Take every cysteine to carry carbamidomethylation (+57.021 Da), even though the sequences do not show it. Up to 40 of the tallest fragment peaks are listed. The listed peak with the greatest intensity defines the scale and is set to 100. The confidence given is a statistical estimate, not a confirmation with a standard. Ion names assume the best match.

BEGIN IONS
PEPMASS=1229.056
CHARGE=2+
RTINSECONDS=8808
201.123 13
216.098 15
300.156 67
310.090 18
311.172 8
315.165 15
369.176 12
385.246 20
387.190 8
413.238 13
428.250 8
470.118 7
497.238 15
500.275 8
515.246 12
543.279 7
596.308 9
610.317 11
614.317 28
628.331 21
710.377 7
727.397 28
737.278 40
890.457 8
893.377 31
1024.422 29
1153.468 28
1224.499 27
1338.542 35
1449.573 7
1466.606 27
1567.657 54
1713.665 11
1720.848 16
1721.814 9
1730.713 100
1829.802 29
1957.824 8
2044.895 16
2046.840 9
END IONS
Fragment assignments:
| m/z | ion |
|---|---|
| 1730.713 | y14 |
| 300.156 | b3 |
| 1567.657 | y13 |
| 737.278 | y6 |
| 1338.542 | y11 |
| 893.377 | y7 |
| 1829.802 | y15 |
| 1024.422 | y8 |
| 727.397 | b7 |
| 1153.468 | y9 |
| 1466.606 | y12 |
| 1224.499 | y10 |
| 628.331 | b6 |
| 385.246 | a4 |
| 310.090 | y2 |
| 1720.848 | b15 |
| 2044.895 | y17 |
| 216.098 | internal-SQ |
| 315.165 | internal-SQV |
| 201.123 | internal-IS |
| 413.238 | b4 |
| 610.317 | b6-H2O |
| 1713.665 | y14-NH3 |
| 500.275 | b5 |
| 387.190 | internal-ADIS |
| 428.250 | internal-ISQV |
| 1957.824 | y16 |
| 890.457 | b8 |
| 710.377 | b7-NH3 |
| 470.118 | y3 |
| 1449.573 | y12-NH3 |
Likeliest peptide: IADISQVYTQNAEMRPLGCCM (prob. 95%)
PTMs: only the fixed ones; Molecular formula: C101H165N29O34S4; Monoisotopic mass: 2456.0957 Da; Cleavages seen: 15 of 20; Order not shown by the fragments: I1-D3, P16-G18, C20-M21

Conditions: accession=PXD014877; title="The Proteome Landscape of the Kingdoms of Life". Conditions of this sample: organism: Gallus gallus; fraction: high-pH fraction 7. Enzymatic digestion was performed using trypsin. Data were collected with HCD fragmentation on Q Exactive.